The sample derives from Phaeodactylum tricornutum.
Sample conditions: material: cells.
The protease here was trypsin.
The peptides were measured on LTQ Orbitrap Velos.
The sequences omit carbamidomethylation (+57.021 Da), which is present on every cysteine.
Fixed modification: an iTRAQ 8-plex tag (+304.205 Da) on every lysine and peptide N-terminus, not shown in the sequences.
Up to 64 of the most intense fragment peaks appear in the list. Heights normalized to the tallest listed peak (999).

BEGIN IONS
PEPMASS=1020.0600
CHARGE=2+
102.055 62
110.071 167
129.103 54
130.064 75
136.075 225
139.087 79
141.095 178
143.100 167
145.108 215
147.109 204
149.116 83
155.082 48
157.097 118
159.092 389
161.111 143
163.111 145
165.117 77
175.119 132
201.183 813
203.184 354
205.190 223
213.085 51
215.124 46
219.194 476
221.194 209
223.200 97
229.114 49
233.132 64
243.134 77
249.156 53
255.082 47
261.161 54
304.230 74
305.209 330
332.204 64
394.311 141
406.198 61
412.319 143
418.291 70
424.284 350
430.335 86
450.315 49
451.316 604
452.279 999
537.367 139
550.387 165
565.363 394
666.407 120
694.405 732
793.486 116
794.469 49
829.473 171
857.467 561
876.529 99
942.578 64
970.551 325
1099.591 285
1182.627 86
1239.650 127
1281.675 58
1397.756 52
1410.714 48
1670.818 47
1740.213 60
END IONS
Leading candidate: FLEYLEM[Oxidation]GWVK
Est. probability: 99%
Next best: -
Elemental formula: C83[13C]14H147N19[15N]2O24S
Monoisotopic mass: 2038.1059 Da
Intensity explained: 53%
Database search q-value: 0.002
Protein's organism: Phaeodactylum tricornutum
Measured neutral mass: 2038.105 Da
Identified fragments: 452.28 b1, 694.41 b3, 451.32 y1, 857.47 b4, 565.36 b2, 159.09 Imm-W, 424.28 a1, 305.21 tag ion, 970.55 b5, 1099.59 b6, 136.08 Imm-Y, 829.47 a4, 550.39 y2, 537.37 a2, 1239.65 b8-CH4SO, 666.41 a3, 793.49 y4, 1182.63 b7-CH4SO, 243.13 internal-LE, 102.06 Imm-E, 406.20 internal-LEY